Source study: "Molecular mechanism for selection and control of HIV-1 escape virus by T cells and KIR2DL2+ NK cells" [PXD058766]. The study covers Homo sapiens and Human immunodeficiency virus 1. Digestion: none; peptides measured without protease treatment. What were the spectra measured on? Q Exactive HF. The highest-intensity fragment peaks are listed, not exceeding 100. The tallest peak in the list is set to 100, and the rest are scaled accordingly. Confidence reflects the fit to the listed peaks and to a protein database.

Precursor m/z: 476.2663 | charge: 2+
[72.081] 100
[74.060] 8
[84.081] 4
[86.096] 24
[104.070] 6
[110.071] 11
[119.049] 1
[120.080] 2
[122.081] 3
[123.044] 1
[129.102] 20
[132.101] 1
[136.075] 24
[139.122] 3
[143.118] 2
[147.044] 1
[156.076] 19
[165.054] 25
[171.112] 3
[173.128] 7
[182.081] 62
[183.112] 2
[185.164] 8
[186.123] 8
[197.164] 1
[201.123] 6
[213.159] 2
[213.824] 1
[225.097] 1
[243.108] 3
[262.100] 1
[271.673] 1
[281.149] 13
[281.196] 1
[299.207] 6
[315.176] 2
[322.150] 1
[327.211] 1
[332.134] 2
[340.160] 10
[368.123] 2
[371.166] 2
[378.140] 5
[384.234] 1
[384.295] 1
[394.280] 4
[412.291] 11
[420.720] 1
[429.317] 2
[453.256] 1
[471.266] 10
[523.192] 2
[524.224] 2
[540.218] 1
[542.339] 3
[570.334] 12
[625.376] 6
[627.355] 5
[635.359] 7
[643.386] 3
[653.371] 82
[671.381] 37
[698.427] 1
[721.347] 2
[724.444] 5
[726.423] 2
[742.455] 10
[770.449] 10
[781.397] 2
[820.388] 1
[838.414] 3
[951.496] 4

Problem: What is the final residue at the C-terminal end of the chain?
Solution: Y (tyrosine).

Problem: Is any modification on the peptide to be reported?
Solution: Negative.

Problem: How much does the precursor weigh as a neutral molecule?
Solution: The value is 950.518 Da, the product of (m/z − 1.00728) and 2.

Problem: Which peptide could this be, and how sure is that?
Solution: RAVGSVTVY
P(correct): 0.99

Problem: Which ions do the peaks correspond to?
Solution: 72.08: imm V, 74.06: imm T, 136.08: imm Y, 143.12: internal AV-28, 171.11: internal AV, 173.13: internal VT-28, 182.08: y1, 183.11: internal VT-18, 201.12: internal VT, 281.15: y2, 327.21: b3, 384.23: b4, 453.26: b5-18, 471.27: b5, 542.34: a6, 570.33: b6, 643.39: a7, 653.37: b7-18, 671.38: b7, 742.46: a8, 770.45: b8

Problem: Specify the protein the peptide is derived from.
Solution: Nuclear pore membrane glycoprotein 210 (NUP210, Q8TEM1, Homo sapiens), residues 1528 to 1536.